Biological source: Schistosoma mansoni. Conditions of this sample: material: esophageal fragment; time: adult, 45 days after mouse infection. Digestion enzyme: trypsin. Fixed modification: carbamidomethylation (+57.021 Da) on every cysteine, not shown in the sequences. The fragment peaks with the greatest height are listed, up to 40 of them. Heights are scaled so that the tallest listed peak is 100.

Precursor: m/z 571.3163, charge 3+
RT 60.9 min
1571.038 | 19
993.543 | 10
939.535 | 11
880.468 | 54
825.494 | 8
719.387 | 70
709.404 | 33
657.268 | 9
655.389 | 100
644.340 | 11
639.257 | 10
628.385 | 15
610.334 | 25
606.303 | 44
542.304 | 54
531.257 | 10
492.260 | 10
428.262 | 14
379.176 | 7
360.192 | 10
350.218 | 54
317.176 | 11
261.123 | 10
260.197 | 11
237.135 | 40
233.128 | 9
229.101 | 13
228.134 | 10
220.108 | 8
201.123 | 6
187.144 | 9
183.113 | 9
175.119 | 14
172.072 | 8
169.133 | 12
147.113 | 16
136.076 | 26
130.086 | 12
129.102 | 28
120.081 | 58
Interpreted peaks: 175.119 -> y1 +R; 379.176 -> y3 +M[Oxidation]G; 492.260 -> y4 +L; 606.303 -> y5 +N; 719.387 -> y6 +L; 237.135 -> b2 +VH; 350.218 -> b3 +L; 610.334 -> b5 +PY; 709.404 -> b6 +V; 880.468 -> b8 +NG; 993.543 -> b9 +I; 428.262 -> y4-CH4SO; 542.304 -> y5-CH4SO; 655.389 -> y6-CH4SO; 825.494 -> y8-CH4SO; 939.535 -> y9-CH4SO; 172.072 -> int(NG); 228.134 -> int(LN); 233.128 -> int(PY-CO); 261.123 -> int(PY); 360.192 -> int(PYV); 531.257 -> int(PYVNG); 644.340 -> int(PYVNGI); 136.076 -> immonium Y
Proposed sequence: VHLPYVNGILNLM[Oxidation]GR [99%]
Mods: oxidation on M13 | Molecular formula: C77H126N22O20S | Precursor mass error: +1.8 ppm | Share of listed intensity explained: 72% | From protein: Transmembrane protein 256 homolog (G4VS51) | Position in protein: 2-16 | Organism: Schistosoma mansoni | Residues whose order the peaks leave open: V1-H2, P4-Y5, N7-G8, M13-G14